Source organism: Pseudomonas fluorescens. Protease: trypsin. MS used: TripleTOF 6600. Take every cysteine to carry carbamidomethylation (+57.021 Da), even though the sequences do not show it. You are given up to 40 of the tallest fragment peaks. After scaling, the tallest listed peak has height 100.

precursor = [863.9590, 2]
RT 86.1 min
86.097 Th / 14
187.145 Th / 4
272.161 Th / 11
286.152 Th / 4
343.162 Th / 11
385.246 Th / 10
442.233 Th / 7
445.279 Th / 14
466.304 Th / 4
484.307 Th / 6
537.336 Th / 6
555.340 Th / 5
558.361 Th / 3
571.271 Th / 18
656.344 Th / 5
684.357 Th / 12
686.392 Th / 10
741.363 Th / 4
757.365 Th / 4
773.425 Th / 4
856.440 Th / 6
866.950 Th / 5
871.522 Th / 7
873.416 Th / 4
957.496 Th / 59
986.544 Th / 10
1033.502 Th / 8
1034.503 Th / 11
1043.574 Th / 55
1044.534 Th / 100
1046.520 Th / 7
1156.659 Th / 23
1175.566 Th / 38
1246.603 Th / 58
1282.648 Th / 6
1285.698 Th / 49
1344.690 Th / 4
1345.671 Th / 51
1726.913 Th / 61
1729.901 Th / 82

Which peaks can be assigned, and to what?
445.28 = y(4), 558.36 = y(5), 871.52 = y(8), 986.54 = y(9), 1043.57 = y(10), 1156.66 = y(11), 1285.70 = y(12), 343.16 = b(4), 442.23 = b(5), 571.27 = b(6), 684.36 = b(7), 1282.65 = b(13), 1726.91 = prec, 86.10 = imm(L/I)

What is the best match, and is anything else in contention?
1) GDLGVEIGDAELIGIQK (confidence 99%)

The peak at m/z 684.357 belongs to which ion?
The peak at m/z 684.357 belongs to b(7), i.e. the first 7 residues (GDLGVEI), charge 1+.

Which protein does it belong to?
Pyruvate kinase (pykA, A0A5E6QMR5), residues 249 to 265; number of other genes with the same peptide: 3.

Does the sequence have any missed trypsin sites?
Missed cleavages: none.

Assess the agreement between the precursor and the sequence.
That is an error of -6.6 ppm, since the calculated m/z is 863.9647.